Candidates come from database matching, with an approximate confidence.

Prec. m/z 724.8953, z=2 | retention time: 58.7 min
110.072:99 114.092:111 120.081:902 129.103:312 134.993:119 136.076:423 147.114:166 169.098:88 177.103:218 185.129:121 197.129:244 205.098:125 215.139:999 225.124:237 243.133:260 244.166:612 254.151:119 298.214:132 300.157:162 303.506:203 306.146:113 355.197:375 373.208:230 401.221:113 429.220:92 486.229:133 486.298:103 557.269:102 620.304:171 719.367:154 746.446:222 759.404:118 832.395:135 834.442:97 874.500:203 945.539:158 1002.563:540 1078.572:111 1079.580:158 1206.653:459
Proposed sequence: EIGFGAQFLIEPK (99%)
Mods: none
Share of listed intensity explained: 71%
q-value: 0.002
Source protein: Xylose isomerase (xylA, A0ABT6TN86)
Residues whose order the peaks leave open: E1-I2, F8-L9
Annotated peaks: y(1) at 147.114 | y(2) at 244.166 | y(3) at 373.208 | y(4) at 486.298 | y(6) at 746.446 | y(7) at 874.500 | y(8) at 945.539 | y(9) at 1002.563 | y(11) at 1206.653 | b(2) at 243.133 | b(3) at 300.157 | y(1)-H2O at 129.103 | y(3)-H2O at 355.197 | b(2)-H2O at 225.124 | b(4)-H2O at 429.220 | b(5)-H2O at 486.229 | b(6)-H2O at 557.269 | b(8)-H2O at 832.395 | a(2) at 215.139 | int GF-CO at 177.103 | int GF at 205.098 | immonium F at 120.081

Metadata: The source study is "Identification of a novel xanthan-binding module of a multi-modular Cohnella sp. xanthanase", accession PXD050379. In terms of species, the sample is from Cohnella sp. Sample conditions: strain: 56 VKM B-36720; genome: JAZDQE000000000; material: culture supernatant (secretome); extract: in-gel tryptic digest. Cleavage enzyme: trypsin. Instrument: Q Exactive HF; fragmentation: HCD.